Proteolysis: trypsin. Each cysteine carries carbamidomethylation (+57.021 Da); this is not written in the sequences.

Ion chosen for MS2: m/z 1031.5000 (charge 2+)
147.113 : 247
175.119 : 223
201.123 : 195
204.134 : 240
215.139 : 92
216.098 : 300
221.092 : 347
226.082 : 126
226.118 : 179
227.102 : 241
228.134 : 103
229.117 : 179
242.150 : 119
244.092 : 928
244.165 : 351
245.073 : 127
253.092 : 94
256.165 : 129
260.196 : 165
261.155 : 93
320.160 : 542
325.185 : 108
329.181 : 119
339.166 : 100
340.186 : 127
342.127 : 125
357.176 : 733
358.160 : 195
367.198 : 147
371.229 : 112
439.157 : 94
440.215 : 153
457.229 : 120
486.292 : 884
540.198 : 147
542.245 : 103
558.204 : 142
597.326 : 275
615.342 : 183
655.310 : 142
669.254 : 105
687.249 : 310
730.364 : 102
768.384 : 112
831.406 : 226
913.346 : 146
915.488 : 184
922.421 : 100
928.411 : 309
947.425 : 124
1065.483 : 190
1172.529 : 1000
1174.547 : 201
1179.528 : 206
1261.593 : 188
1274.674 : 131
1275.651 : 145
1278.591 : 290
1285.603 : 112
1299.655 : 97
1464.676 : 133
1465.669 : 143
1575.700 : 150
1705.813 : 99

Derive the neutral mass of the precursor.
Applying (m/z − 1.00728) × 2 yields 2060.985 Da.

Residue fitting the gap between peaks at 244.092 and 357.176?
A gap of 113.084 fits leucine or isoleucine (L/I), residue mass 113.084.

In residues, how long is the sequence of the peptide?
Its length is 17 residues.

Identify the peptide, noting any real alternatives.
NEIIQWVNHCLNSSYGK
How sure: 90%

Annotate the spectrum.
{"y1": 147.113, "y2": 204.134, "a2": 216.098, "b2-18": 226.082, "b2": 244.092, "a3": 329.181, "b3-18": 339.166, "b3": 357.176, "y3": 367.198, "y6": 655.310, "y7": 768.384, "y8": 928.411, "y9": 1065.483, "y10": 1179.528, "y11": 1278.591, "y12": 1464.676, "y12 isotope": 1465.669, "y13-17": 1575.700, "y14": 1705.813}

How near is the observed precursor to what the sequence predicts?
+5.6 ppm, based on a calculated m/z of 1031.4942.